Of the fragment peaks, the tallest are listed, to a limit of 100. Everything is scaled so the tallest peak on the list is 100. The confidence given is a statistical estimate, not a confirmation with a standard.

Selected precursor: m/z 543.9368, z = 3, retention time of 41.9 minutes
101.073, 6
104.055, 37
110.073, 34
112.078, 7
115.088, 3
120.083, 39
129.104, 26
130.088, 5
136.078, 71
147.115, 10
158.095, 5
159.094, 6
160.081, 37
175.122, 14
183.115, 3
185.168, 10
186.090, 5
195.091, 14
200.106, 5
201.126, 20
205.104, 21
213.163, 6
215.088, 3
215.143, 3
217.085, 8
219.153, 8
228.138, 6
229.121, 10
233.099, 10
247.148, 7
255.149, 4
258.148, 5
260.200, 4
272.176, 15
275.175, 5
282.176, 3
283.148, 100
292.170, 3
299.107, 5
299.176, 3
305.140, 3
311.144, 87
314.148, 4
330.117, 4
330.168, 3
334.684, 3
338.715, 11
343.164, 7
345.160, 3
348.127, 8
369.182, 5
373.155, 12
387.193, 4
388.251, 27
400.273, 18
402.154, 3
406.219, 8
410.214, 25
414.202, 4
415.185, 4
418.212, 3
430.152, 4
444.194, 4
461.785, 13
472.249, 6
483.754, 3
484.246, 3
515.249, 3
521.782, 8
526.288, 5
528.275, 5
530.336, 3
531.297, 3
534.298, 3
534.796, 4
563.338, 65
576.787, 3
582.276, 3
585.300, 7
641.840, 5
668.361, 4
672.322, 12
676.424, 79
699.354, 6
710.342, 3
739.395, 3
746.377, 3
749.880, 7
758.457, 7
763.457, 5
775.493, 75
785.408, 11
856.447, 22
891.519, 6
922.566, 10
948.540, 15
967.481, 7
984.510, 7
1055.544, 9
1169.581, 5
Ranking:
1. MTDLNAQALEHMQK (confidence 0.99)
Modifications: none | Formula: C67H112N20O23S2 | Calculated mass: 1628.7651 Da | Precursor error: +14.4 ppm | Bonds covered: 12 of 13 | From protein: Putative tetratricopeptide repeat family protein (YrrB) (BTBSAS_110055, A0A2X0QDH7) | Protein positions: 1-14 | Protein's organism: Brochothrix thermosphacta | Neutral mass: 1628.789 Da | Order not shown by the fragments: E10-H11
Peak annotations: 101.07 (Q immonium), 104.06 (M immonium), 110.07 (H immonium), 129.10 (y1-H2O), 130.09 (y1-NH3), 147.12 (y1), 205.10 (a2), 215.09 (b2-H2O), 233.10 (b2), 258.15 (y2-NH3), 275.18 (y2), 299.18 (int LNA), 314.15 (int NAQ), 330.12 (b3-H2O), 330.17 (int TDL), 343.16 (int DLN), 348.13 (b3), 406.22 (y3), 414.20 (int DLNA), 483.75 (y8-H2O^2+), 484.25 (y8-NH3^2+), 528.28 (y9^2+), 576.79 (y10-NH3^2+), 585.30 (y10^2+), 641.84 (y11^2+), 672.32 (y5), 699.35 (y12^2+), 749.88 (y13^2+), 785.41 (y6), 856.45 (y7), 967.48 (y8-NH3), 984.51 (y8), 1055.54 (y9), 1169.58 (y10)
Probably co-isolated: YFVLYKPR, 2+, precursor 543.32. Ions: 175.12 (y1), 272.18 (y2), 311.14 (b2), 400.27 (y3), 410.21 (b3), 563.34 (y4), 676.42 (y5), 775.49 (y6), 922.57 (y7)

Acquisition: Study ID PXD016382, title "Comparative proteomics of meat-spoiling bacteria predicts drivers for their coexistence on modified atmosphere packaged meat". Recorded for this sample: material: bacterial cells; medium: meat simulation medium; time: exponential growth phase. Cleaved with trypsin. Run on Q Exactive HF-X, fragmented with HCD.